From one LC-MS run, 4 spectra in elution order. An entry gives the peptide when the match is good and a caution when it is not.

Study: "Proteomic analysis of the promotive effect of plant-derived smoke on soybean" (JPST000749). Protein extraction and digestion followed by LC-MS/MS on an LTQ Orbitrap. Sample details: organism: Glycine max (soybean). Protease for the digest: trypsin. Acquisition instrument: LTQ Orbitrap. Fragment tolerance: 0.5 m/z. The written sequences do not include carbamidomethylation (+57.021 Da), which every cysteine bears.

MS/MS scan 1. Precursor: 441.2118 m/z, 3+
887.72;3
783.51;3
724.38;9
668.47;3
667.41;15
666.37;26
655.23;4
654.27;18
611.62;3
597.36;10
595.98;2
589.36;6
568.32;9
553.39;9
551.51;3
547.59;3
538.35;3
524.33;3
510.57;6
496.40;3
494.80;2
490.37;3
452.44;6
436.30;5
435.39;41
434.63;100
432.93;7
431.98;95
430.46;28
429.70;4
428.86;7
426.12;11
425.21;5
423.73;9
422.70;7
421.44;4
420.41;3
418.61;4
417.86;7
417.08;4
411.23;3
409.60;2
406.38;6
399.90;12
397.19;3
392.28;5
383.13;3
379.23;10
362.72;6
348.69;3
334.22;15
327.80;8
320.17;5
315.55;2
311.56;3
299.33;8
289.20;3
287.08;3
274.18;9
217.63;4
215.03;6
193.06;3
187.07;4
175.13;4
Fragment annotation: y1 175.13, y2 274.18, y4^2 299.33, y5^2 327.80, b6^2 334.22, b7^2 362.72, a4 379.23, y6^2 392.28, parent-H2O^3 434.63, b9^2 524.33, b5 538.35, y4 597.36, y5 654.27, y5 M+1 655.23, b7 724.38, y6 783.51
Likeliest peptide: VLHGMEGYCVR as its M+1 isotope
Confidence: 0.99
Bond coverage: 5 of 10; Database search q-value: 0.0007

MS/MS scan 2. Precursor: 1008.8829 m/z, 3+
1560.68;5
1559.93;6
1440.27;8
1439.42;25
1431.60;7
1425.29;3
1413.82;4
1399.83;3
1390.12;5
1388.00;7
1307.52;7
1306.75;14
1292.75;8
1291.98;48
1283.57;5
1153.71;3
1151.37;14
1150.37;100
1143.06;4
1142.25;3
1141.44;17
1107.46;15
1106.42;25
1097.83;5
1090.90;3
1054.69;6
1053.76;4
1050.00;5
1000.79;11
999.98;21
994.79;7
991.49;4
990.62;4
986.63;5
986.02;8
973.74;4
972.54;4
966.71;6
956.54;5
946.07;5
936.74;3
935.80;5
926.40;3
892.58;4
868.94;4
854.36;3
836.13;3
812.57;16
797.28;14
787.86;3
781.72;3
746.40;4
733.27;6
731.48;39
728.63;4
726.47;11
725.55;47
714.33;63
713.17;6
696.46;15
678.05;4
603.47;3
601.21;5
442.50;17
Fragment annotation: y4 or b5 442.50, y7 725.55, y7 M+1 726.47, y15^2 797.28, y8 812.57, b20^2 986.02, b12-H2O 1053.76, y10 1054.69, b23-H2O^2 1141.44, b23^2 1150.37, y11 1153.71, y25^2 or b26^2 1291.98, b15-H2O 1413.82, b29^2 1439.42, b16 1559.93
Likeliest peptide: ILTGGSVLESGGNFVQPTIVEISPDAPVVK as its M+1 isotope
Confidence: 0.90
Bond coverage: 7 of 29; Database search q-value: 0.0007

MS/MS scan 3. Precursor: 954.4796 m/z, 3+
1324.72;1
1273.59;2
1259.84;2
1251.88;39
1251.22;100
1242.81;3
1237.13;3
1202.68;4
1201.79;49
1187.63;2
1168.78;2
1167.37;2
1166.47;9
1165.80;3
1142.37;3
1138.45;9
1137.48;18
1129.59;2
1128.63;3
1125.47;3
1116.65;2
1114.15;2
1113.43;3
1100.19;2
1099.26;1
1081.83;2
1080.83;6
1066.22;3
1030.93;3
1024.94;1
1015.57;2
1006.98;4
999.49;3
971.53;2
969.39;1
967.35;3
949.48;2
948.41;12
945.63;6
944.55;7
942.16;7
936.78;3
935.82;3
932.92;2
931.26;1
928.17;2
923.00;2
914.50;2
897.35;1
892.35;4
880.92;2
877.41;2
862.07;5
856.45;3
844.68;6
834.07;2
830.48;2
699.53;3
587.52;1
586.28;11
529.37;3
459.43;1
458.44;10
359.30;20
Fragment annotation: y3 359.30, y4 458.44, y4 M+1 459.43, y5 529.37, y6 586.28, y7 699.53, b20-H2O^2 1128.63, b20^2 1137.48, b21^2 1166.47, b10-H2O 1168.78, b22^2 1201.79, b23^2 1251.22
Likeliest peptide: YIPSNTFSLYDQVLDTTAMLGAVPSR as its M+2 isotope
Confidence: 0.60

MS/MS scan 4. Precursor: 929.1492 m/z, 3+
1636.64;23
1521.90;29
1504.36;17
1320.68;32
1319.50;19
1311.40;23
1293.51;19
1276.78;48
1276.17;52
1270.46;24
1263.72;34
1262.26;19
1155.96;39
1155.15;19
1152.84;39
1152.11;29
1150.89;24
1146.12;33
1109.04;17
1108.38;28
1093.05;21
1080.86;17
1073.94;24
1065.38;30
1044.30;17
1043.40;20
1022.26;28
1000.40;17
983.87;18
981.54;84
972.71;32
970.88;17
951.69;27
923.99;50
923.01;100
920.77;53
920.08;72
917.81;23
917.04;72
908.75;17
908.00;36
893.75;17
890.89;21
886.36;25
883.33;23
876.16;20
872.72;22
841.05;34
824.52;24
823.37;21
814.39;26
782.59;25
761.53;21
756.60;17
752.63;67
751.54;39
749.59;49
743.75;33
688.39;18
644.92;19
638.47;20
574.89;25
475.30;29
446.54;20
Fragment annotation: y4 475.30, y9^2 574.89, y5 638.47, y12^2 749.59, b15-H2O^2 752.63, b15^2 761.53, y6 824.52, parent-H2O^3 923.01, b20-H2O^2 1065.38, y20^2 1146.12, b21^2 1155.96, y10 1263.72, b23^2 1276.17, b15 1521.90
Likeliest peptide: SATSFPQVILTAASFDPNLWYQISK as its M+1 isotope
Confidence: 0.90
Bond coverage: 8 of 24; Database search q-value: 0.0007